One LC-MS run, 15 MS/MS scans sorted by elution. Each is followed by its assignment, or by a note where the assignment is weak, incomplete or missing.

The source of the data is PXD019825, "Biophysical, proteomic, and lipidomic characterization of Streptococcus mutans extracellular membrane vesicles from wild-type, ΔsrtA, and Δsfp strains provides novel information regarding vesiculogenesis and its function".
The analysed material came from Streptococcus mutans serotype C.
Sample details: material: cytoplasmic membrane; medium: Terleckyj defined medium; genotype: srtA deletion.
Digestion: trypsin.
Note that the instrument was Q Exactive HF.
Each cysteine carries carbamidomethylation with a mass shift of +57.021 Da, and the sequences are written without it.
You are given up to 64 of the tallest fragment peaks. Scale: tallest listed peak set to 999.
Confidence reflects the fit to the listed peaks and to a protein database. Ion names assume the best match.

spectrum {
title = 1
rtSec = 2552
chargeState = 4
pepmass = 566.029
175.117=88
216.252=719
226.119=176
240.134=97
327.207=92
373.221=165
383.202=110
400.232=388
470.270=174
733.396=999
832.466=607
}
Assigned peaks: y1 +R 175.117, y3 +PQ 400.232, y6 +GYI 733.396, y7 +V 832.466, y3-NH3 383.202, int. PQ 226.119, int. LNNK 470.270
Peptide candidates:
- VQDYSHDDLNNKVGYIPQR: 0.60
- anything else: 0.40

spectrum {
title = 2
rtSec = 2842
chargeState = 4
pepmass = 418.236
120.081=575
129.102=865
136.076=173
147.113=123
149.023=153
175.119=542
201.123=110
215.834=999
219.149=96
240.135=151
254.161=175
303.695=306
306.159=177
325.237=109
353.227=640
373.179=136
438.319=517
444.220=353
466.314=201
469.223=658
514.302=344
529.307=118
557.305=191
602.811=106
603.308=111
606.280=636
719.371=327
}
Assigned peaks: y1 +R 175.119, y2 +M 306.159, y3 +Y 469.223, y4 +H 606.280, y5 +L 719.371, y9 2+ 602.811, b2 +RP 254.161, b3 +V 353.227, b4 +I 466.314, a3 325.237, a4 438.319, imm. Y 136.076, y9 2+ iso1 603.308
Peptide candidates:
- RPVIKEDILHYMR: 0.99

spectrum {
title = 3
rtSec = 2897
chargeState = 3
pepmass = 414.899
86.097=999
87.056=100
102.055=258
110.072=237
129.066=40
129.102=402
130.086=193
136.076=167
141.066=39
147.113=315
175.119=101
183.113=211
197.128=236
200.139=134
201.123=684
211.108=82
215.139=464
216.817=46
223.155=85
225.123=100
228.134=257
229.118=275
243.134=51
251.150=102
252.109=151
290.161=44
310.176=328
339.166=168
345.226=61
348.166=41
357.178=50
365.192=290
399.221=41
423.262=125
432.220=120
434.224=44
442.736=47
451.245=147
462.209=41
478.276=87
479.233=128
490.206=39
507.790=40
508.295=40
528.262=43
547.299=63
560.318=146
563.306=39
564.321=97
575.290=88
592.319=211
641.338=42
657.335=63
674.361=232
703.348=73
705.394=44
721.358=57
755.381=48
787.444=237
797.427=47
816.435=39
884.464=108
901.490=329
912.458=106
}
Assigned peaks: y1 +K 147.113, y2 +Y 310.176, y3 +I 423.262, y4 +H 560.318, y5 +N 674.361, y6 +L 787.444, y7 +N 901.490, y7 2+ 451.245, y8 2+ +L 507.790, b2 +VE 229.118, y1-H2O 129.102, y1-NH3 130.086, y5-NH3 657.335, y7-NH3 884.464, y7-NH3 2+ 442.736, y9-H2O 2+ 563.306, b2-H2O 211.108, a2 201.123, int. LN-CO 200.139, int. EL-CO 215.139, int. HI-CO 223.155, int. EL-H2O 225.123, int. LN 228.134, int. EL 243.134, int. HI 251.150, int. NH 252.109, int. ELN-H2O 339.166, int. ELN 357.178, int. LNH 365.192, int. LNHI 478.276, int. NLNH 479.233, imm. L/I 86.097, imm. N 87.056, imm. E 102.055, imm. H 110.072, imm. Y 136.076, y8 2+ iso1 508.295
Peptide candidates:
- VELNLNHIYK: 0.99

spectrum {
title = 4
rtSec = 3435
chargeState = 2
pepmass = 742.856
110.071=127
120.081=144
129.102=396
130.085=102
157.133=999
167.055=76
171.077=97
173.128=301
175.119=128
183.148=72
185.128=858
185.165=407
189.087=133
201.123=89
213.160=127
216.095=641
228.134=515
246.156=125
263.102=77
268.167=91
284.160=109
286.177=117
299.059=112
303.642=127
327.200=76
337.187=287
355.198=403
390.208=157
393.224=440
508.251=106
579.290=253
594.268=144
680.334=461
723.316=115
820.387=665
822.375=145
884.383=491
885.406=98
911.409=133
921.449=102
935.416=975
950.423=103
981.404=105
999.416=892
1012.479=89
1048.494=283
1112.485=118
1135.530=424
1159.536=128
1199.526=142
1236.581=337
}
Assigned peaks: y1 +R 175.119, y2 +A 246.156, y3 +F 393.224, y4 +D 508.251, y5 +A 579.290, y6 +T 680.334, y8 +GM(+15.99) 884.383, y9 +D 999.416, y10 +I 1112.485, y11 +S 1199.526, b2 +AI 185.128, b3 +T 286.177, y9-CH4SO 935.416, y9-H2O 981.404, y11-CH4SO 1135.530, y12-CH4SO 1236.581, b3-H2O 268.167, b4-H2O 355.198, a2 157.133, int. TS-H2O 171.077, int. SI-CO 173.128, int. TS 189.087, int. SI 201.123, int. DF 263.102, imm. F 120.081
Peptide candidates:
- AITSIDGM(+15.99)TADFAR: 0.99

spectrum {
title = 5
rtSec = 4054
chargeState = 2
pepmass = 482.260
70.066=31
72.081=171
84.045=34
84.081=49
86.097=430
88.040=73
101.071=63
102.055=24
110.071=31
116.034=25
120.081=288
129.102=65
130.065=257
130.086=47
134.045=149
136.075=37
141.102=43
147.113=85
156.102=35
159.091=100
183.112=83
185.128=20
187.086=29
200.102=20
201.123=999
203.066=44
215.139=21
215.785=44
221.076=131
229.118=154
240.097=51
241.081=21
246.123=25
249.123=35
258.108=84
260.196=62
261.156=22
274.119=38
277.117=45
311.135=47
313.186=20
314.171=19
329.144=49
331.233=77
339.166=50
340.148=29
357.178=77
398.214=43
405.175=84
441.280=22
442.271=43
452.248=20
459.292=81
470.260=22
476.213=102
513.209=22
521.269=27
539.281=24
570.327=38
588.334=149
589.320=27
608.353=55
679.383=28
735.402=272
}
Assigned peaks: y1 +K 147.113, y2 +L 260.196, y3 +A 331.233, y4 +Q 459.292, y5 +E 588.334, y6 +F 735.402, b2 +DL 229.118, y1-H2O 129.102, y1-NH3 130.086, y4-H2O 441.280, y5-H2O 570.327, a1 88.040, a2 201.123, int. AL 185.128, int. QA 200.102, int. EQ-H2O 240.097, int. FE-CO 249.123, int. EQ 258.108, int. FE 277.117, int. EQA-H2O 311.135, int. QAL 313.186, int. EQA 329.144, int. FEQ 405.175, int. FEQA 476.213, imm. E-H2O 84.045, imm. K-NH3 84.081, imm. L/I 86.097, imm. Q 101.071, imm. E 102.055, imm. F 120.081
Peptide candidates:
- DLFEQALK: 0.99

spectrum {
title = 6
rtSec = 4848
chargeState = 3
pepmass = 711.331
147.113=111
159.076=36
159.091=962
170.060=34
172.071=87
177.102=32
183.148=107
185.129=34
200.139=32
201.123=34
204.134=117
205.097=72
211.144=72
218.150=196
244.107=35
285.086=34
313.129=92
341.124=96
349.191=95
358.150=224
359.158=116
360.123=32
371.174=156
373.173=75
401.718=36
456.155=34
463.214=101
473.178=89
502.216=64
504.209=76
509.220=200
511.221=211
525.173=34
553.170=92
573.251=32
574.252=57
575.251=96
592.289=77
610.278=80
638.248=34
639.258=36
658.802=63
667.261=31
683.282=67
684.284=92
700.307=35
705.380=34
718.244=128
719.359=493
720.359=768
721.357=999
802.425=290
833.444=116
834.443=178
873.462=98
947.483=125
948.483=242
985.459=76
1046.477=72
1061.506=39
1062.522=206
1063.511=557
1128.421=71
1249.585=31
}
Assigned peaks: y1 +K 147.113, y2 +A 218.150, y6 592.289, y7 +L 705.380, y8 +P 802.425, y8 2+ 401.718, y9 +A 873.462, b2 +WG 244.107, b6 718.244, y2-H2O 200.139, y2-NH3 201.123, b3-H2O 341.124, b10-H2O 1128.421, int. SAEA 359.158, int. DPM(+15.99) 360.123, imm. W 159.091
Peptide candidates:
- WGDPM(+15.99)DPETTLAPLSSAEAK: 0.90
Probable second peptide in the scan: NGWDNLPICMAK (2+), giving b2 172.071, y3 349.191, b3 358.150, b4 473.178, y4 509.220, b6 700.307, y6 719.359, y9 1061.506

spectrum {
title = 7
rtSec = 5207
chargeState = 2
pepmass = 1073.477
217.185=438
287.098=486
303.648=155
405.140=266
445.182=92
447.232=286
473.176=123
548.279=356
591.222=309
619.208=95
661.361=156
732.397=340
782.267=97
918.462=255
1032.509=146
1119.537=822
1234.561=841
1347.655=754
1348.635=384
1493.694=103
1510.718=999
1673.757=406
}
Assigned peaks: y4 447.232, y5 +T 548.279, y6 +L 661.361, y7 +A 732.397, y9 +GE 918.462, y10 +N 1032.509, y11 +S 1119.537, y12 +D 1234.561, y13 +L 1347.655, y14 +Y 1510.718, y15 +Y 1673.757, b3 +DGN 287.098, b4 +W 473.176, y14-NH3 1493.694, b5-NH3 619.208, b6-NH3 782.267, a4 445.182
Peptide candidates:
- DGNWYYLDSNGEALTGSQR: 0.99

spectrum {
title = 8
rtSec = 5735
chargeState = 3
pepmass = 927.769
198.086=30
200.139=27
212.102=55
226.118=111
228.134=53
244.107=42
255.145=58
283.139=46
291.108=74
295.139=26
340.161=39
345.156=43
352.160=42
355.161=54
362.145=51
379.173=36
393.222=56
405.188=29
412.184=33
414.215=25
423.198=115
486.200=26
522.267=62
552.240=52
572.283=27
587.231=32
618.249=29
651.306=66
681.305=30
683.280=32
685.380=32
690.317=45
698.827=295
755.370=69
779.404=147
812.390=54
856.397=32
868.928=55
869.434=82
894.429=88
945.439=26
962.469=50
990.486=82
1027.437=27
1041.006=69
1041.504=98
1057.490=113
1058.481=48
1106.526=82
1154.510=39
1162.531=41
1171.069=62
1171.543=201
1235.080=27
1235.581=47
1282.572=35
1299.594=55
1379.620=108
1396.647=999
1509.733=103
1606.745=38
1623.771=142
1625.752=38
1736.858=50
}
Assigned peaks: y3 +FAR 393.222, y4 +E 522.267, y5 +E 651.306, y6 +K 779.404, y7 +D 894.429, y8 +Y 1057.490, y9 +N 1171.543, y10 +Q 1299.594, y11 +P 1396.647, y11 2+ 698.827, y12 +L 1509.733, y12 2+ 755.370, y13 +N 1623.771, y13 2+ 812.390, y14 +L 1736.858, y14 2+ 868.928, y16 2+ +GW 990.486, y17 2+ +T 1041.006, y18 2+ +M 1106.526, y21 2+ +GAE 1235.080, y9-NH3 1154.510, y10-NH3 1282.572, y11-NH3 1379.620, y11-NH3 2+ 690.317, y13-NH3 1606.745, y19-NH3 2+ 1162.531, b3-H2O 198.086, b4-H2O 295.139, b5-H2O 352.160, b6-H2O 423.198, b7-H2O 552.240, b8-H2O 683.280, b11-H2O 1027.437, int. LN-CO 200.139, int. GPG 212.102, int. PQ 226.118, int. LN 228.134, int. GW 244.107, int. GPGA 283.139, int. PQN 340.161, int. TGW 345.156, int. PGAE 355.161, int. WLN 414.215, int. PGAEM 486.200, int. PQNYD 618.249, y14 2+ iso1 869.434, y17 2+ iso1 1041.504, y21 2+ iso1 1235.581
Peptide candidates:
- GTGPGAEMTGWLNLPQNYDKEEFAR: 0.99

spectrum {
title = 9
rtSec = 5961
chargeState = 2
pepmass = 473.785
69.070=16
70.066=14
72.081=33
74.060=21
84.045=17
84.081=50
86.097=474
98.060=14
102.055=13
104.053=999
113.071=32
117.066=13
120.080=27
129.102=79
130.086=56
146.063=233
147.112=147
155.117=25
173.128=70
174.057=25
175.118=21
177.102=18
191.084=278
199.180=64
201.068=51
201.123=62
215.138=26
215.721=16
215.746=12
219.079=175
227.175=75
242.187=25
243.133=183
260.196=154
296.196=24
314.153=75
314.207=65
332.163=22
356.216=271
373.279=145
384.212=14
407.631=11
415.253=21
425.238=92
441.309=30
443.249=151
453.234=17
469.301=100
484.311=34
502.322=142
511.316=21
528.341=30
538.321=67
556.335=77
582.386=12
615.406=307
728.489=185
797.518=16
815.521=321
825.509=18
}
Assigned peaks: y1 +K 147.112, y2 +L 260.196, y3 +L 373.279, y4 +E 502.322, y5 +L 615.406, y6 +I 728.489, y7 +S 815.521, b2 +MS 219.079, b3 +I 332.163, y1-H2O 129.102, y1-NH3 130.086, y2-H2O 242.187, y4-H2O 484.311, y7-H2O 797.518, b2-H2O 201.068, b3-H2O 314.153, a2 191.084, int. SI-CO 173.128, int. IL-CO 199.180, int. SI 201.123, int. LE-CO 215.138, int. IL 227.175, int. LE 243.133, int. SIL-H2O 296.196, int. SIL 314.207, int. ILE 356.216, int. SILE 443.249, int. ILEL 469.301, imm. E-H2O 84.045, imm. K-NH3 84.081, imm. L/I 86.097, imm. E 102.055, imm. M 104.053
Peptide candidates:
- MSILELLK: 0.99

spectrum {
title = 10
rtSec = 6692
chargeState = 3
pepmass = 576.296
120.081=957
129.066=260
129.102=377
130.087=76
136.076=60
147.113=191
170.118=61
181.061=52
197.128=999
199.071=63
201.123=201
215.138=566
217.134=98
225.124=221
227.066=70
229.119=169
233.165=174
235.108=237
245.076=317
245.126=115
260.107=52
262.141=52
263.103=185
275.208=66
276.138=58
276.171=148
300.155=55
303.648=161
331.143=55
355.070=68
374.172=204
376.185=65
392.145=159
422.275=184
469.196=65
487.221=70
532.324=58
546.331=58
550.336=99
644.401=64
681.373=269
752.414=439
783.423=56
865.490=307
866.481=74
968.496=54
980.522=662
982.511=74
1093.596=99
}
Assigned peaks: y1 +K 147.113, y2 +K 275.208, y3 +F 422.275, y4 +Q 550.336, y5 +M 681.373, y6 +A 752.414, y7 +L 865.490, y8 +D 980.522, y9 +I 1093.596, y1-H2O 129.102, y1-NH3 130.087, y4-H2O 532.324, b2-H2O 225.124, b4-H2O 469.196, a2 215.138, int. ID-CO 201.123, int. ED-H2O 227.066, int. ID 229.119, int. DF-CO 235.108, int. ED 245.076, int. MQ 260.107, int. DF 263.103, int. FK 276.171, int. DLA 300.155, int. AMQ 331.143, int. DFI 376.185, int. EDF 392.145, imm. F 120.081
Peptide candidates:
- EIEDFIDLAMQFKK: 0.99

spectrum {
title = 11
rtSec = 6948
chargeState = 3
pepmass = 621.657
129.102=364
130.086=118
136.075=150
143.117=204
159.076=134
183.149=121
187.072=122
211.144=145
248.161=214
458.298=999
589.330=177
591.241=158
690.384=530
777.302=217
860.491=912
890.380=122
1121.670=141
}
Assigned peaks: y2 +TK 248.161, y4 +PI 458.298, y5 +M 589.330, y6 +T 690.384, y8 +GI 860.491, b2 +DA 187.072, b5 +FQE 591.241, b7 +AD 777.302, b8 +I 890.380, y1-H2O 129.102, y1-NH3 130.086, a2 159.076, int. PI-CO 183.149, int. PI 211.144
Peptide candidates:
- DAFQEADIIGITMPITK: 0.99

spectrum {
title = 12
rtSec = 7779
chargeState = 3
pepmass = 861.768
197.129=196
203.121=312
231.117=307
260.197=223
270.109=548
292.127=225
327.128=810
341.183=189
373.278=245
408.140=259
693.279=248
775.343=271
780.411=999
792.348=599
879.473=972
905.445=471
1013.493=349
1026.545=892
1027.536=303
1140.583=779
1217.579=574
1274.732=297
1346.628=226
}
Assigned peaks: y2 +IK 260.197, y3 +I 373.278, y6 +YDE 780.411, y7 +V 879.473, y8 +F 1026.545, y9 +N 1140.583, b6 693.279, b7 +V 792.348, int. PGD 270.109, int. QY 292.127, int. GPGD 327.128, int. YDE 408.140
Peptide candidates:
- TDGQYQVIIGPGDVNFVYDEIIK: 0.90

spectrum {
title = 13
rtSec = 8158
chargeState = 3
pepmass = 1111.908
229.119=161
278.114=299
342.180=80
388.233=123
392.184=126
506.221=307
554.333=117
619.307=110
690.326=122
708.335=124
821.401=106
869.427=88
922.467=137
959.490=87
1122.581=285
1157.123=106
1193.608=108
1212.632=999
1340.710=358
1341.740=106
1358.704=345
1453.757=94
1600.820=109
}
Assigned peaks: y4 388.233, y10 959.490, y13 +PGV 1212.632, y14 +K 1340.710, y23 2+ 1157.123, b2 +DI 229.119, b3 +Y 392.184, b4 +N 506.221, b5 +I 619.307, b14-H2O 1600.820, int. YN 278.114
Peptide candidates:
- DIYNICLEAQLTALDFIKPGVSAAQVDAAAR: 0.90

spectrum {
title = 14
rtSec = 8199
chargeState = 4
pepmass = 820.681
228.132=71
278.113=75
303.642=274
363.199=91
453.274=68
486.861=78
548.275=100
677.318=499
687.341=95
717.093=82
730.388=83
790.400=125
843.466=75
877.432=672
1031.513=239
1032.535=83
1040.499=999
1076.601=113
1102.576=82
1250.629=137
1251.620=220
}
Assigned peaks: y3 +TSR 363.199, y5 +NA 548.275, y6 +E 677.318, y7 +I 790.400, y8 +S 877.432, y9 +Y 1040.499, y11 +PL 1250.629, int. YN 278.113
Peptide candidates:
- LTLDEAATLAGMLKGPGIYNPLYSIENATSR: 0.60
- anything else: 0.40

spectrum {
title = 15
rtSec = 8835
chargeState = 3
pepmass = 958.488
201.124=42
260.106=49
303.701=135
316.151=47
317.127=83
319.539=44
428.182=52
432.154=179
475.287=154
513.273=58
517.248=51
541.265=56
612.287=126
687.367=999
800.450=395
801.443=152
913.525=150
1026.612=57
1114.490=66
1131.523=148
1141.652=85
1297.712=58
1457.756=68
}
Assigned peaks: y4 475.287, y6 +PD 687.367, y7 +I 800.450, y8 +I 913.525, y9 +L 1026.612, y10 +D 1141.652, y12 +GV 1297.712, y13 +C 1457.756, b12 1131.523, b6-NH3 612.287, b12-NH3 1114.490, int. VC 260.106, int. ANM 317.127, int. CGVD 432.154
Peptide candidates:
- QLAANMATAMGAWVCGVDLIIPDTNLK: 0.90